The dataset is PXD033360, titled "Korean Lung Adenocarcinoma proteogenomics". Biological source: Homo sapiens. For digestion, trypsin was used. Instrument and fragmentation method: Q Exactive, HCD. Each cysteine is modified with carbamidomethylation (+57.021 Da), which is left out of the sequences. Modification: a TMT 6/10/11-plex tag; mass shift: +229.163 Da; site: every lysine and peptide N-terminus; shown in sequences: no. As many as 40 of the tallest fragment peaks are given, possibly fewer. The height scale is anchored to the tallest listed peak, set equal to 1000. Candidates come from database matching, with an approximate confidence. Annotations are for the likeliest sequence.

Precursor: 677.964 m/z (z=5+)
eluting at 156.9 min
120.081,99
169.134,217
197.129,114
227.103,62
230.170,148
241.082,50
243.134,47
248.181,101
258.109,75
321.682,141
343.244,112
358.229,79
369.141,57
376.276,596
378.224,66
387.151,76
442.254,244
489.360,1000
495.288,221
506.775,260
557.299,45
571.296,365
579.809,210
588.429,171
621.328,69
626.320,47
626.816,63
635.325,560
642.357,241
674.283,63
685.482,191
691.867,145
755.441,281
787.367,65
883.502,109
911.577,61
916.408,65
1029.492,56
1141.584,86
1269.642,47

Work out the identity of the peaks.
120.081 imm F, 169.134 int PV-CO, 197.129 int PV, 227.103 int PE, 230.170 cleaved tag, 243.134 int LE, 258.109 int QE, 321.682 b3++, 343.244 y4++, 358.229 b1, 369.141 int QEE-H2O, 376.276 y1, 378.224 b4++, 387.151 int QEE, 442.254 b5++, 489.360 y2, 495.288 b2, 506.775 b6++, 571.296 b7++, 588.429 y3, 626.320 b8-H2O++, 626.816 b8-NH3++, 635.325 b8++, 642.357 b3, 685.482 y4, 691.867 b9++, 755.441 b4, 883.502 b5, 911.577 y6, 1141.584 b7, 1269.642 b8

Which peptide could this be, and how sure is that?
1. QHFIQEEQILEIDCTM(ox)LTPEPVLK [99%]